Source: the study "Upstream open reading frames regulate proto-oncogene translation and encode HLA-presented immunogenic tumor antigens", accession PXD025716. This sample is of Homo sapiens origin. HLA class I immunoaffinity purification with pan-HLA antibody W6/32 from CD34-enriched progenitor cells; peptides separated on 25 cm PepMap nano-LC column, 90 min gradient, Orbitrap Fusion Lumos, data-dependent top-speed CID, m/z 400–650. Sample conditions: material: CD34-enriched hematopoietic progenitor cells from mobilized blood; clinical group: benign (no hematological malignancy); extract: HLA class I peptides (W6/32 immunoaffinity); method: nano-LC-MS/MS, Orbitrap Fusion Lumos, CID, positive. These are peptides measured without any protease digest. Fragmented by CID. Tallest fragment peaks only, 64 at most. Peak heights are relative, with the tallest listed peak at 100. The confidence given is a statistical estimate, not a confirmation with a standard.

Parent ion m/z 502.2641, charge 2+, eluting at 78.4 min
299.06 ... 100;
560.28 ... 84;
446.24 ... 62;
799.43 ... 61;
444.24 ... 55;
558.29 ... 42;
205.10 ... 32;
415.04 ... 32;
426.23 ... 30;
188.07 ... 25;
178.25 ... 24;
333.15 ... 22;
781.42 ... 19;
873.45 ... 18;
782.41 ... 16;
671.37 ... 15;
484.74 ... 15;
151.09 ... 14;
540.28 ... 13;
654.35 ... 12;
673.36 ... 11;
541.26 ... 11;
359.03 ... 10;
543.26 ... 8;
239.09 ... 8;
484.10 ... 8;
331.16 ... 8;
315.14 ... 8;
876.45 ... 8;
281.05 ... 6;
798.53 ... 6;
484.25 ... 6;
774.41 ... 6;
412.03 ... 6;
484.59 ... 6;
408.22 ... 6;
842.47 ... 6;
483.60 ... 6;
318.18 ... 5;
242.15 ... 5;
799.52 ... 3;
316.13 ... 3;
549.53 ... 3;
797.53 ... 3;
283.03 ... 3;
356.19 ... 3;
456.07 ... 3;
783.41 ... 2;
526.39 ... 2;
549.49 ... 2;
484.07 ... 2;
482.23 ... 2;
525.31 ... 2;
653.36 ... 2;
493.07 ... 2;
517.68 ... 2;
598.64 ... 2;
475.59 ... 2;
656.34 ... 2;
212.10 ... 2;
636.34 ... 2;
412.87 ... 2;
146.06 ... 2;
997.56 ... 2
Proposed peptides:
1. GTATLNIQW | 99%
Modified residues: none
Formula: C45H70N12O14
Matched intensity: 58%
Cleavages seen: 6 of 8
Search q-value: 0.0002
Taxon: Homo sapiens
Observed mass: 1002.514 Da
Order not shown by the fragments: G1-A3
What each peak is:
m/z 205.10: y1
m/z 333.15: y2
m/z 446.24: y3
m/z 560.28: y4
m/z 673.36: y5
m/z 774.41: y6
m/z 331.16: b4
m/z 444.24: b5
m/z 558.29: b6
m/z 671.37: b7
m/z 799.43: b8
m/z 315.14: y2-18
m/z 316.13: y2-17
m/z 543.26: y4-17
m/z 656.34: y5-17
m/z 212.10: b3-18
m/z 426.23: b5-18
m/z 540.28: b6-18
m/z 541.26: b6-17
m/z 653.36: b7-18
m/z 654.35: b7-17
m/z 781.42: b8-18
m/z 242.15: int. IQ
m/z 356.19: int. NIQ